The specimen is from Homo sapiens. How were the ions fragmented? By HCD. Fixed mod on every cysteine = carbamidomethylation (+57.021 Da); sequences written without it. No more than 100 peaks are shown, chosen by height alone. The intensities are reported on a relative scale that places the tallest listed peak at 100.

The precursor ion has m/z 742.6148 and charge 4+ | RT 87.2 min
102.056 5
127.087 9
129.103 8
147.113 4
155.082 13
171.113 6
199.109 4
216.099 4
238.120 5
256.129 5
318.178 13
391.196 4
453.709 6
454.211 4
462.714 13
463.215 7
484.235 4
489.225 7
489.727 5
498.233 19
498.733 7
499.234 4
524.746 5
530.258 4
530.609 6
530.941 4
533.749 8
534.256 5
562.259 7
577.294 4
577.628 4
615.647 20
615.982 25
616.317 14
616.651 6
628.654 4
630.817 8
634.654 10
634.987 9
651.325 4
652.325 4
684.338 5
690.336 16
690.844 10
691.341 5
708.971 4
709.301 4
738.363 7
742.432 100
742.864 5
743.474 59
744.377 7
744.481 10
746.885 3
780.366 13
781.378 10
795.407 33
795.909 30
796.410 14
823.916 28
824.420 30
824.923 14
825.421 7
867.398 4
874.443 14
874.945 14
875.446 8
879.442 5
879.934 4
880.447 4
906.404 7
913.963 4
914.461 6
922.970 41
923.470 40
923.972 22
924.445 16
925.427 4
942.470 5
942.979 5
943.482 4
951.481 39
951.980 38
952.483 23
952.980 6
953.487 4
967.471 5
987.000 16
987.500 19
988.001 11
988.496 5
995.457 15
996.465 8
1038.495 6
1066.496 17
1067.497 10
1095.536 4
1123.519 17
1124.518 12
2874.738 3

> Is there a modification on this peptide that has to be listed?
Modifications to report: none.

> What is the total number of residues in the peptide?
It contains 33 residues.

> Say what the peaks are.
147.113 [y1], 318.178 [y3], 530.258 [y5], 684.338 [y7], 391.196 [y8 2+], 925.427 [y10], 690.336 [y15 2+], 746.885 [y16 2+], 795.407 [y17 2+], 530.609 [y17 3+], 823.916 [y18 2+], 874.443 [y19 2+], 922.970 [y20 2+], 615.647 [y20 3+], 951.481 [y21 2+], 634.654 [y21 3+], 987.000 [y22 2+], 651.325 [b7], 780.366 [b8], 867.398 [b9], 462.714 [b10 2+], 995.457 [b11], 498.233 [b11 2+], 1066.496 [b12], 533.749 [b12 2+], 1123.519 [b13], 562.259 [b13 2+], 129.103 [y1-H2O], 913.963 [y20-H2O 2+], 914.461 [y20-NH3 2+], 942.470 [y21-H2O 2+], 906.404 [b10-H2O], 453.709 [b10-H2O 2+], 489.225 [b11-H2O 2+], 524.746 [b12-H2O 2+], 1038.495 [a12], 738.363 [parent-NH3 4+], 127.087 [internal GP-CO], 155.082 [internal GP], 171.113 [internal IG], 199.109 [internal PT], 216.099 [internal SGA], 238.120 [internal GPT-H2O], 256.129 [internal GPT], 102.056 [imm(E)], 454.211 [b10-H2O 2+ isotope], 463.215 [b10 2+ isotope], 489.727 [b11-H2O 2+ isotope], 498.733 [b11 2+ isotope], 499.234 [b11 2+ 2nd isotope], 530.941 [y17 3+ isotope], 534.256 [b12 2+ isotope], 615.982 [y20 3+ isotope], 616.317 [y20 3+ 2nd isotope], 616.651 [y20 3+ 3rd isotope], 634.987 [y21 3+ isotope], 690.844 [y15 2+ isotope], 691.341 [y15 2+ 2nd isotope], 795.909 [y17 2+ isotope], 796.410 [y17 2+ 2nd isotope], 824.420 [y18 2+ isotope], 824.923 [y18 2+ 2nd isotope], 825.421 [y18 2+ 3rd isotope], 874.945 [y19 2+ isotope], 875.446 [y19 2+ 2nd isotope], 923.470 [y20 2+ isotope], 923.972 [y20 2+ 2nd isotope], 942.979 [y21-H2O 2+ isotope], 943.482 [y21-H2O 2+ 2nd isotope], 951.980 [y21 2+ isotope], 952.483 [y21 2+ 2nd isotope], 952.980 [y21 2+ 3rd isotope], 987.500 [y22 2+ isotope], 988.001 [y22 2+ 2nd isotope], 988.496 [y22 2+ 3rd isotope], 996.465 [b11 isotope], 1067.497 [b12 isotope], 1124.518 [b13 isotope]

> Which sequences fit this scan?
GERGPPGESGAAGPTGPIGSRGPSGPPGPDGNK
Confidence in the match: 99%
Alternative assignments: none in contention

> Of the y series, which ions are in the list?
y1, y3, y5, y7, y8, y10, y15, y16, y17, y18, y19, y20, y21 and y22.

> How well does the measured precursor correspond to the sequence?
A theoretical m/z of 742.6130 puts the error at +2.4 ppm.